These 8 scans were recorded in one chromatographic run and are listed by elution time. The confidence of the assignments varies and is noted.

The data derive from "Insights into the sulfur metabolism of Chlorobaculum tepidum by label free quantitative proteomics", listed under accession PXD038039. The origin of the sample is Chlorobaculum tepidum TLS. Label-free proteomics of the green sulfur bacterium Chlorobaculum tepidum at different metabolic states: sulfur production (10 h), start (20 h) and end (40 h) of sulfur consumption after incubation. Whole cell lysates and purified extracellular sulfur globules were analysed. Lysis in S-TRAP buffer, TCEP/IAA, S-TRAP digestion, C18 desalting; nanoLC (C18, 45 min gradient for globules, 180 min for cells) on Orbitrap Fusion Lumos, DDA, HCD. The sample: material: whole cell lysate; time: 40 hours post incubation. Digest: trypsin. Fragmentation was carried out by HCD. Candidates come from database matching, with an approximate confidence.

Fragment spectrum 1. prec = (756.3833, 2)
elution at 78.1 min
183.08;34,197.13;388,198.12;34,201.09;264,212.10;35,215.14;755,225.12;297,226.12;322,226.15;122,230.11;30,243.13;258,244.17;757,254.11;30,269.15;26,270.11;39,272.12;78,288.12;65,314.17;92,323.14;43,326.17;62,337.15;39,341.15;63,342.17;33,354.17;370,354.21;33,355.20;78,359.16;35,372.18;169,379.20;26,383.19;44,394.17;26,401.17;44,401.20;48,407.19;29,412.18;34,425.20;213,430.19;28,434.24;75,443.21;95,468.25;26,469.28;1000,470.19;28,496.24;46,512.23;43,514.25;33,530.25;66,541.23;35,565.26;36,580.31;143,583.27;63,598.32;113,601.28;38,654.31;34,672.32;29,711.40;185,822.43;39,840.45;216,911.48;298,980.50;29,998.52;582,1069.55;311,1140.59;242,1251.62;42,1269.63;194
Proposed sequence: EIEAASAELEPQPK, probability 0.99
Modifications: none; Error: +0.4 ppm; Intensity explained: 87%; Organism: Chlorobaculum tepidum; Order not fixed by the main ion series: E1-I2, P11-Q12, P13-K14
Ions assigned:
183.08;34 <EA-H2O internal>,197.13;388 <unassigned>,198.12;34 <PQ-CO internal>,201.09;264 <EA internal>,212.10;35 <AAS-H2O internal>,215.14;755 <a2>,225.12;297 <b2-H2O>,226.12;322 <PQ internal>,226.15;122 <y2-H2O>,230.11;30 <AAS internal>,243.13;258 <b2>,244.17;757 <y2>,254.11;30 <EAA-H2O internal>,269.15;26 <unassigned>,270.11;39 <SAE-H2O internal>,272.12;78 <EAA internal>,288.12;65 <SAE internal>,314.17;92 <IEA internal>,323.14;43 <unassigned>,326.17;62 <unassigned>,337.15;39 <unassigned>,341.15;63 <unassigned>,342.17;33 <unassigned>,354.17;370 <b3-H2O>,354.21;33 <y3-H2O>,355.20;78 <y3-NH3>,359.16;35 <EAAS internal>,372.18;169 <b3>,379.20;26 <unassigned>,383.19;44 <unassigned>,394.17;26 <unassigned>,401.17;44 <unassigned>,401.20;48 <SAEL internal>,407.19;29 <unassigned>,412.18;34 <unassigned>,425.20;213 <b4-H2O>,430.19;28 <unassigned>,434.24;75 <unassigned>,443.21;95 <b4>,468.25;26 <LEPQ internal>,469.28;1000 <y4>,470.19;28 <unassigned>,496.24;46 <b5-H2O>,512.23;43 <unassigned>,514.25;33 <b5>,530.25;66 <unassigned>,541.23;35 <unassigned>,565.26;36 <unassigned>,580.31;143 <y5-H2O>,583.27;63 <b6-H2O>,598.32;113 <y5>,601.28;38 <b6>,654.31;34 <b7-H2O>,672.32;29 <b7>,711.40;185 <y6>,822.43;39 <y7-H2O>,840.45;216 <y7>,911.48;298 <y8>,980.50;29 <y9-H2O>,998.52;582 <y9>,1069.55;311 <y10>,1140.59;242 <y11>,1251.62;42 <y12-H2O>,1269.63;194 <y12>

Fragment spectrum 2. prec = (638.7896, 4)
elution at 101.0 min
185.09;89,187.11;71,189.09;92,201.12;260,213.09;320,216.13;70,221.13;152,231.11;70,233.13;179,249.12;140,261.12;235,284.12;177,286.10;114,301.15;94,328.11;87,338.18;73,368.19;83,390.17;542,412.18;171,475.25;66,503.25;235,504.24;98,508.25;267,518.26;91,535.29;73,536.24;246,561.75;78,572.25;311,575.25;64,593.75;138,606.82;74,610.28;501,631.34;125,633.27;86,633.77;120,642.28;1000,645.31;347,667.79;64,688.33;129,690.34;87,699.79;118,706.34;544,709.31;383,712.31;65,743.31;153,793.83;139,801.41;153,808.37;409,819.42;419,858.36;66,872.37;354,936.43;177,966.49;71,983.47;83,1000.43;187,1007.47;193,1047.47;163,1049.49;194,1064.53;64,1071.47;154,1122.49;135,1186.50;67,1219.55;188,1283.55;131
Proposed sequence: TSKPYEIFTSDPDAQYHSM[Oxidation]YR, probability 0.99
Modifications: oxidation on M19; Error: -1.3 ppm; Intensity explained: 86%; Organism: Chlorobaculum tepidum; Order not fixed by the main ion series: T1-S2, K3-E6, S18-M19, Y20-R21
Ions assigned:
185.09;89 <DP-CO internal>,187.11;71 <unassigned>,189.09;92 <b2>,201.12;260 <unassigned>,213.09;320 <DP internal>,216.13;70 <SK internal>,221.13;152 <FT-CO internal>,231.11;70 <FT-H2O internal>,233.13;179 <PY-CO internal>,249.12;140 <FT internal>,261.12;235 <PY internal>,284.12;177 <PDA internal>,286.10;114 <unassigned>,301.15;94 <unassigned>,328.11;87 <DPD internal>,338.18;73 <y2>,368.19;83 <unassigned>,390.17;542 <PYE internal>,412.18;171 <PDAQ internal>,475.25;66 <unassigned>,503.25;235 <PYEI internal>,504.24;98 <unassigned>,508.25;267 <y4-CH4SO>,518.26;91 <KPYE internal>,535.29;73 <unassigned>,536.24;246 <y8^2+>,561.75;78 <y9-CH4SO^2+>,572.25;311 <y4>,575.25;64 <PDAQY internal>,593.75;138 <y9^2+>,606.82;74 <unassigned>,610.28;501 <y10-CH4SO^2+>,631.34;125 <unassigned>,633.27;86 <y10-H2O^2+>,633.77;120 <y10-NH3^2+>,642.28;1000 <y10^2+>,645.31;347 <y5-CH4SO>,667.79;64 <y11-CH4SO^2+>,688.33;129 <b6-H2O>,690.34;87 <unassigned>,699.79;118 <y11^2+>,706.34;544 <b6>,709.31;383 <y5>,712.31;65 <PDAQYH internal>,743.31;153 <y12^2+>,793.83;139 <y13^2+>,801.41;153 <b7-H2O>,808.37;409 <y6-CH4SO>,819.42;419 <b7>,858.36;66 <y14-H2O^2+>,872.37;354 <y6>,936.43;177 <y7-CH4SO>,966.49;71 <b8>,983.47;83 <unassigned>,1000.43;187 <y7>,1007.47;193 <y8-CH4SO>,1047.47;163 <unassigned>,1049.49;194 <unassigned>,1064.53;64 <unassigned>,1071.47;154 <y8>,1122.49;135 <y9-CH4SO>,1186.50;67 <y9>,1219.55;188 <y10-CH4SO>,1283.55;131 <y10>

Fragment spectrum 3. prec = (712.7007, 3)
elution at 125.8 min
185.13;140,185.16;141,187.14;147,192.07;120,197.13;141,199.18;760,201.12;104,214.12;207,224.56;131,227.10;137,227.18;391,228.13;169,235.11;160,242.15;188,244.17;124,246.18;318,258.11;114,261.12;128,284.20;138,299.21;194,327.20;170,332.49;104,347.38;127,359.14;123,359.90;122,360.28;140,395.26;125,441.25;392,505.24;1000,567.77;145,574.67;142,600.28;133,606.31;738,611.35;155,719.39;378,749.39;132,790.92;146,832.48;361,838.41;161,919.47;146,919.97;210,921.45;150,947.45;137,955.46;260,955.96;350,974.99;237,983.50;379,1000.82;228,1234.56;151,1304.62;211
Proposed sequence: GIQEQYRSEAAALLSSGEVK, probability 0.90
Modifications: none; Error: -2.6 ppm; Intensity explained: 31%; Organism: Chlorobaculum tepidum; Order not fixed by the main ion series: G1-I2, E4-Q5, Y6-A12, S15-E18, V19-K20
Ions assigned:
185.13;140 <unassigned>,185.16;141 <unassigned>,187.14;147 <unassigned>,192.07;120 <unassigned>,197.13;141 <unassigned>,199.18;760 <unassigned>,201.12;104 <unassigned>,214.12;207 <AAA internal>,224.56;131 <unassigned>,227.10;137 <unassigned>,227.18;391 <unassigned>,228.13;169 <unassigned>,235.11;160 <unassigned>,242.15;188 <unassigned>,244.17;124 <unassigned>,246.18;318 <y2>,258.11;114 <unassigned>,261.12;128 <unassigned>,284.20;138 <unassigned>,299.21;194 <unassigned>,327.20;170 <AAAL internal>,332.49;104 <unassigned>,347.38;127 <unassigned>,359.14;123 <unassigned>,359.90;122 <unassigned>,360.28;140 <unassigned>,395.26;125 <unassigned>,441.25;392 <unassigned>,505.24;1000 <unassigned>,567.77;145 <unassigned>,574.67;142 <unassigned>,600.28;133 <unassigned>,606.31;738 <y6>,611.35;155 <unassigned>,719.39;378 <y7>,749.39;132 <unassigned>,790.92;146 <y15^2+>,832.48;361 <y8>,838.41;161 <unassigned>,919.47;146 <y17^2+>,919.97;210 <y17^2+ isotope>,921.45;150 <unassigned>,947.45;137 <unassigned>,955.46;260 <unassigned>,955.96;350 <unassigned>,974.99;237 <y18-NH3^2+>,983.50;379 <y18^2+>,1000.82;228 <unassigned>,1234.56;151 <unassigned>,1304.62;211 <b12>

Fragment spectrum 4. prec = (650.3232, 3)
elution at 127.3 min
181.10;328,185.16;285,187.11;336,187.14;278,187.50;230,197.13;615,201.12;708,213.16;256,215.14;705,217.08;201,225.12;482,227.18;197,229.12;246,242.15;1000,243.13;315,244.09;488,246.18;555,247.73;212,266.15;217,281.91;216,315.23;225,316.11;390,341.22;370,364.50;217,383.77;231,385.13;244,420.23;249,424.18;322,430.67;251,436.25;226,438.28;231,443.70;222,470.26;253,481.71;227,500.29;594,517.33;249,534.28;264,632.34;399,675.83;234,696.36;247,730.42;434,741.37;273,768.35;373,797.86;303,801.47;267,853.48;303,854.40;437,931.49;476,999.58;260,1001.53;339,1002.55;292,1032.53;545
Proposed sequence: LQIDEAMM[Oxidation]AEAEALKNR, probability 0.55; else LQIDEAM[Oxidation]MAEAEALKNR, probability 0.35
Same sequence; the site is what is uncertain.
Organism: Chlorobaculum tepidum
Ions assigned (first sequence):
181.10;328 <unassigned>,185.16;285 <unassigned>,187.11;336 <unassigned>,187.14;278 <unassigned>,187.50;230 <unassigned>,197.13;615 <unassigned>,201.12;708 <unassigned>,213.16;256 <unassigned>,215.14;705 <unassigned>,217.08;201 <unassigned>,225.12;482 <b2-NH3>,227.18;197 <unassigned>,229.12;246 <unassigned>,242.15;1000 <b2>,243.13;315 <unassigned>,244.09;488 <unassigned>,246.18;555 <unassigned>,247.73;212 <unassigned>,266.15;217 <unassigned>,281.91;216 <unassigned>,315.23;225 <unassigned>,316.11;390 <DEA internal>,341.22;370 <unassigned>,364.50;217 <unassigned>,383.77;231 <unassigned>,385.13;244 <unassigned>,420.23;249 <unassigned>,424.18;322 <unassigned>,430.67;251 <unassigned>,436.25;226 <unassigned>,438.28;231 <unassigned>,443.70;222 <unassigned>,470.26;253 <b4>,481.71;227 <unassigned>,500.29;594 <unassigned>,517.33;249 <unassigned>,534.28;264 <unassigned>,632.34;399 <unassigned>,675.83;234 <y12^2+>,696.36;247 <unassigned>,730.42;434 <y6>,741.37;273 <unassigned>,768.35;373 <unassigned>,797.86;303 <y14^2+>,801.47;267 <y7>,853.48;303 <unassigned>,854.40;437 <y15^2+>,931.49;476 <unassigned>,999.58;260 <unassigned>,1001.53;339 <y9>,1002.55;292 <unassigned>,1032.53;545 <unassigned>

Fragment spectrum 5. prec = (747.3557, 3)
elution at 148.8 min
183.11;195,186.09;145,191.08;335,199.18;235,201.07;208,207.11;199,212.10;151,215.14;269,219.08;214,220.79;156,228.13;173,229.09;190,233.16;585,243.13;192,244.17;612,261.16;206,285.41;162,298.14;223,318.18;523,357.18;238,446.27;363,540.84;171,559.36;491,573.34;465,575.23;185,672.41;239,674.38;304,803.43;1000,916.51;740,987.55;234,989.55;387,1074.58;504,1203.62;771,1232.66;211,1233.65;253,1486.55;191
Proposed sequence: MSNNQFDSIESAIEDIKNGK, probability 0.99
Modifications: none; Error: +1.2 ppm; Intensity explained: 56%; Organism: Chlorobaculum tepidum; Order not fixed by the main ion series: M1-S2, N3-Q5, F6-I9, N18-K20
Ions assigned:
183.11;195 <unassigned>,186.09;145 <unassigned>,191.08;335 <a2>,199.18;235 <unassigned>,201.07;208 <b2-H2O>,207.11;199 <unassigned>,212.10;151 <unassigned>,215.14;269 <IE-CO internal>,219.08;214 <b2>,220.79;156 <unassigned>,228.13;173 <unassigned>,229.09;190 <NN internal>,233.16;585 <unassigned>,243.13;192 <IE internal>,244.17;612 <unassigned>,261.16;206 <unassigned>,285.41;162 <unassigned>,298.14;223 <unassigned>,318.18;523 <y3>,357.18;238 <unassigned>,446.27;363 <y4>,540.84;171 <unassigned>,559.36;491 <y5>,573.34;465 <unassigned>,575.23;185 <b5>,672.41;239 <unassigned>,674.38;304 <y6>,803.43;1000 <y7>,916.51;740 <y8>,987.55;234 <y9>,989.55;387 <unassigned>,1074.58;504 <y10>,1203.62;771 <y11>,1232.66;211 <unassigned>,1233.65;253 <unassigned>,1486.55;191 <unassigned>

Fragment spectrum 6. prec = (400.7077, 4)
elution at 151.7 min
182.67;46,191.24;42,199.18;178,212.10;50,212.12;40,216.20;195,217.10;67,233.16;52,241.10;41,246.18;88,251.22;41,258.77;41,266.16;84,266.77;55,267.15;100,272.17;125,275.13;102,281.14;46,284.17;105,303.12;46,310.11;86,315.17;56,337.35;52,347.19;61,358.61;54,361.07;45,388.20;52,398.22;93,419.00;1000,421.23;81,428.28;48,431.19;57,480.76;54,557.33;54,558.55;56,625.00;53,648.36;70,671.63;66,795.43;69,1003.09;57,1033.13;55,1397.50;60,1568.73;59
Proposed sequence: GGPGFELFFNLHHK, probability 0.90
Modifications: none; Error: +1.4 ppm; Intensity explained: 14%; Organism: Chlorobaculum tepidum; Order not fixed by the main ion series: G1-P3, G4-F8, N10-L11, H13-K14
Ions assigned:
182.67;46 <unassigned>,191.24;42 <unassigned>,199.18;178 <unassigned>,212.10;50 <b3>,212.12;40 <unassigned>,216.20;195 <unassigned>,217.10;67 <unassigned>,233.16;52 <unassigned>,241.10;41 <unassigned>,246.18;88 <unassigned>,251.22;41 <unassigned>,258.77;41 <unassigned>,266.16;84 <y2-H2O>,266.77;55 <unassigned>,267.15;100 <unassigned>,272.17;125 <unassigned>,275.13;102 <unassigned>,281.14;46 <unassigned>,284.17;105 <y2>,303.12;46 <unassigned>,310.11;86 <unassigned>,315.17;56 <unassigned>,337.35;52 <unassigned>,347.19;61 <unassigned>,358.61;54 <unassigned>,361.07;45 <unassigned>,388.20;52 <unassigned>,398.22;93 <y6^2+>,419.00;1000 <unassigned>,421.23;81 <y3>,428.28;48 <unassigned>,431.19;57 <unassigned>,480.76;54 <unassigned>,557.33;54 <unassigned>,558.55;56 <unassigned>,625.00;53 <unassigned>,648.36;70 <y5>,671.63;66 <unassigned>,795.43;69 <y6>,1003.09;57 <unassigned>,1033.13;55 <unassigned>,1397.50;60 <unassigned>,1568.73;59 <unassigned>

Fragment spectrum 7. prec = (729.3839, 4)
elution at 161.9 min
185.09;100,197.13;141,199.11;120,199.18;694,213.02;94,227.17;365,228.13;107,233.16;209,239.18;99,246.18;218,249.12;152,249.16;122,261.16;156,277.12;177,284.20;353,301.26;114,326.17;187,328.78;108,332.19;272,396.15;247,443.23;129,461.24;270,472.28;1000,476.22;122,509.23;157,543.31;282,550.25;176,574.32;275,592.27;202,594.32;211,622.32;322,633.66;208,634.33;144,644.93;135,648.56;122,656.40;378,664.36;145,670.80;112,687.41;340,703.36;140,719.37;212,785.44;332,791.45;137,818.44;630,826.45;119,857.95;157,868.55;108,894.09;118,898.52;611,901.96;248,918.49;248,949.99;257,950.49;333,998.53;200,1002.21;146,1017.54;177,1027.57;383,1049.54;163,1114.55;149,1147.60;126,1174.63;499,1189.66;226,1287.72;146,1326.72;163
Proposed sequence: LIEEHPVPTPSAM[Oxidation]VAHFQNILLENAK, probability 0.90
Modifications: oxidation on M13; Error: +0.2 ppm; Intensity explained: 39%; Organism: Chlorobaculum tepidum; Order not fixed by the main ion series: E3-H5, P8-T9, P10-S11, A12-A15, F17-I20, N24-K26
Ions assigned:
185.09;100 <unassigned>,197.13;141 <unassigned>,199.11;120 <unassigned>,199.18;694 <a2>,213.02;94 <unassigned>,227.17;365 <b2>,228.13;107 <unassigned>,233.16;209 <unassigned>,239.18;99 <unassigned>,246.18;218 <unassigned>,249.12;152 <unassigned>,249.16;122 <unassigned>,261.16;156 <unassigned>,277.12;177 <unassigned>,284.20;353 <unassigned>,301.26;114 <unassigned>,326.17;187 <unassigned>,328.78;108 <unassigned>,332.19;272 <y3>,396.15;247 <EEH internal>,443.23;129 <y4-H2O>,461.24;270 <y4>,472.28;1000 <unassigned>,476.22;122 <unassigned>,509.23;157 <IEEH internal>,543.31;282 <unassigned>,550.25;176 <unassigned>,574.32;275 <y5>,592.27;202 <unassigned>,594.32;211 <a5>,622.32;322 <b5>,633.66;208 <y17^3+>,634.33;144 <unassigned>,644.93;135 <unassigned>,648.56;122 <unassigned>,656.40;378 <unassigned>,664.36;145 <unassigned>,670.80;112 <unassigned>,687.41;340 <y6>,703.36;140 <unassigned>,719.37;212 <b6>,785.44;332 <unassigned>,791.45;137 <unassigned>,818.44;630 <b7>,826.45;119 <unassigned>,857.95;157 <y15^2+>,868.55;108 <unassigned>,894.09;118 <unassigned>,898.52;611 <unassigned>,901.96;248 <unassigned>,918.49;248 <unassigned>,949.99;257 <y17^2+>,950.49;333 <y17^2+ isotope>,998.53;200 <b9-H2O>,1002.21;146 <unassigned>,1017.54;177 <unassigned>,1027.57;383 <unassigned>,1049.54;163 <unassigned>,1114.55;149 <b20^2+>,1147.60;126 <unassigned>,1174.63;499 <unassigned>,1189.66;226 <y10>,1287.72;146 <unassigned>,1326.72;163 <y11>
Apparently also in the isolation window: VALFELELAPEVK (2+, m/z 729.42): y2 246.18, b3 284.20, y4 472.28, y5 543.31, y6 656.40, y7 785.44, y8 898.52, y9 1027.57, y10 1174.63, y11 1287.72

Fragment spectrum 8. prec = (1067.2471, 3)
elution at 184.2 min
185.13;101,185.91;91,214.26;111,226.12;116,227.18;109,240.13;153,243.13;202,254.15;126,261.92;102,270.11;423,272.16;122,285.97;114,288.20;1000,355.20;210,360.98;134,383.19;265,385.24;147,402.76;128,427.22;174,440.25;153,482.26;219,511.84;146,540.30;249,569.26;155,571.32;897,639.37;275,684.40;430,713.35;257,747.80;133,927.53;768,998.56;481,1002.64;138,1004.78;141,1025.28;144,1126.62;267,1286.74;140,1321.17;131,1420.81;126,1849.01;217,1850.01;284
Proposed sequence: NGLEAEVPLSELVPGDIVQLQAGSVIPADLR, probability 0.90
Modifications: none; Error: +1.8 ppm; Intensity explained: 68%; Organism: Chlorobaculum tepidum; Order not fixed by the main ion series: N1-V7, P8-V13, P14-L20, G23-V25, P27-D29, L30-R31
Ions assigned:
185.13;101 <unassigned>,185.91;91 <unassigned>,214.26;111 <unassigned>,226.12;116 <unassigned>,227.18;109 <unassigned>,240.13;153 <unassigned>,243.13;202 <LE internal>,254.15;126 <VPG internal>,261.92;102 <unassigned>,270.11;423 <PGD internal>,272.16;122 <unassigned>,285.97;114 <unassigned>,288.20;1000 <y2>,355.20;210 <unassigned>,360.98;134 <unassigned>,383.19;265 <PGDI internal>,385.24;147 <unassigned>,402.76;128 <unassigned>,427.22;174 <PLSE internal>,440.25;153 <unassigned>,482.26;219 <PGDIV internal>,511.84;146 <unassigned>,540.30;249 <PLSEL internal>,569.26;155 <unassigned>,571.32;897 <y5>,639.37;275 <PLSELV internal>,684.40;430 <y6>,713.35;257 <b7>,747.80;133 <unassigned>,927.53;768 <y9>,998.56;481 <y10>,1002.64;138 <unassigned>,1004.78;141 <unassigned>,1025.28;144 <unassigned>,1126.62;267 <y11>,1286.74;140 <unassigned>,1321.17;131 <unassigned>,1420.81;126 <unassigned>,1849.01;217 <y18>,1850.01;284 <y18 isotope>